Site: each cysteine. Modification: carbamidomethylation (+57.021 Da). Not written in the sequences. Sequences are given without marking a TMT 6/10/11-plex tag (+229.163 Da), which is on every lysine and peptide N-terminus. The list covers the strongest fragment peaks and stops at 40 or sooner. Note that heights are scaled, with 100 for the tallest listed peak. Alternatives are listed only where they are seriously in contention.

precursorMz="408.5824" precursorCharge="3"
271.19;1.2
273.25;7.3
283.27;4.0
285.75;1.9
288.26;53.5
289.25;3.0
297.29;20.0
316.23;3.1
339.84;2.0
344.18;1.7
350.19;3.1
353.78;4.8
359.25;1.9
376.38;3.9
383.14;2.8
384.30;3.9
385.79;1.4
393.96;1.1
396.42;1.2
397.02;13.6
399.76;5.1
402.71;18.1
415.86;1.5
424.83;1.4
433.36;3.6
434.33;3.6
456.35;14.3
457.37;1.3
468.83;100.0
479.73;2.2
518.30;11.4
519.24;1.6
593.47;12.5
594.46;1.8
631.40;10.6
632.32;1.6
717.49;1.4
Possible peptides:
1) ILHIDDIR | 98%
Precursor error: +1.4 ppm | Explained intensity: 72% | Protein match: Protein DBF4 homolog A (DBF4, Q9UBU7) | Location: 169-176 | Order not shown by the fragments: I1-L2, I7-R8
Annotation: b6²⁺ (468.83); y2 (288.26); b3²⁺ (297.29); b2 (456.35); b3 (593.47); y4 (518.30); y5 (631.40); b4²⁺ (353.78); y5²⁺ (316.23); b3+i (594.46); y5+i (632.32); y4+i (519.24); b2+i (457.37)

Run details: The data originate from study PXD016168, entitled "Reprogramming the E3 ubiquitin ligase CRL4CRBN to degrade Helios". The sample was sourced from Homo sapiens. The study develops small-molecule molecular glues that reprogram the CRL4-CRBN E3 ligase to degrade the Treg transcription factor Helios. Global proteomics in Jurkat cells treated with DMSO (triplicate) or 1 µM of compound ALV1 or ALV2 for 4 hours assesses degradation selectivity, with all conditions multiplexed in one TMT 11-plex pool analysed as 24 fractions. Proteins were cut into peptides with trypsin. Run on Orbitrap Fusion Lumos, fragmented with CID. The fragment scans are low resolution (about ±0.5 m/z).